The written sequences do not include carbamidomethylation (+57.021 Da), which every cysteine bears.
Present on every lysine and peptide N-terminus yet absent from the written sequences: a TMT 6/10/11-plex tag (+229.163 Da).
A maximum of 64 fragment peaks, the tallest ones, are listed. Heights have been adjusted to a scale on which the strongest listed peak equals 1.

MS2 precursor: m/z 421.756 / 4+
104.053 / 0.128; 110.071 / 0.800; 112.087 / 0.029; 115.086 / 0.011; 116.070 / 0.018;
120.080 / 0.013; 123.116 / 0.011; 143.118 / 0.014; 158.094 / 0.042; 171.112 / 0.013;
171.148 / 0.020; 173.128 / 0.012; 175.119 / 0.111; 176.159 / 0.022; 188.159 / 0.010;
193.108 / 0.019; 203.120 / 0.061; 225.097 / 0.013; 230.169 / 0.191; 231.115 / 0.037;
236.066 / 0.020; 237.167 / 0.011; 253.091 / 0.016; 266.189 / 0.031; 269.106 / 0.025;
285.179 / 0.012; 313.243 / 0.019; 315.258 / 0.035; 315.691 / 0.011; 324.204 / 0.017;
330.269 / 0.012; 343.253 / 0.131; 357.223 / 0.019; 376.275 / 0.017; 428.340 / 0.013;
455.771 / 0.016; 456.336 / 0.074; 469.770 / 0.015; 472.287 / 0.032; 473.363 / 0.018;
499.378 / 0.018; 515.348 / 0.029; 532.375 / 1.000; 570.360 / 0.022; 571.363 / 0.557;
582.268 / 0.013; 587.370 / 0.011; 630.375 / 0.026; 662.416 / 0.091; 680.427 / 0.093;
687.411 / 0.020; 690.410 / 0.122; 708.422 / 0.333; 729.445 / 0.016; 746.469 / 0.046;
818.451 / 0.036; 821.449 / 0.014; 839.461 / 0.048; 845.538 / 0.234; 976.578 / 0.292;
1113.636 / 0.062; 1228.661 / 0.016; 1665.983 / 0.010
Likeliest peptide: LIDHMVVDKR
Assignment confidence: very high
Mods: only the fixed ones; Explained intensity: 89%; Cleavages seen: 9 of 9; Protein match: Cyclic nucleotide-binding domain-containing protein (NEMVEDRAFT_v1g60052, A7RH57); Residues: 611-620; Measured neutral mass: 1682.995 Da; Stretches of unproven order: none
Peak annotations: 104.053 -> M immonium, 110.071 -> H immonium, 112.087 -> R-NH3 immonium, 158.094 -> y1-NH3, 175.119 -> y1, 203.120 -> internal MV-CO, 225.097 -> internal DH-CO, 230.169 -> whole tag, 231.115 -> internal MV, 253.091 -> internal DH, 269.106 -> internal HM, 315.258 -> a1, 315.691 -> y3-NH3++, 324.204 -> y3++, 343.253 -> b1, 428.340 -> a2, 456.336 -> b2, 469.770 -> b6++, 515.348 -> y2-NH3, 532.375 -> y2, 571.363 -> b3, 630.375 -> y3-NH3, 680.427 -> a4, 690.410 -> b4-H2O, 708.422 -> b4, 729.445 -> y4-NH3, 746.469 -> y4, 821.449 -> b5-H2O, 839.461 -> b5, 845.538 -> y5, 976.578 -> y6, 1113.636 -> y7, 1228.661 -> y8

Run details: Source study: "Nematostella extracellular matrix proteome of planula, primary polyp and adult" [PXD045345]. The sample is from Nematostella vectensis. Proteins were proteolysed with trypsin. Measurements were performed with Q Exactive as the instrument.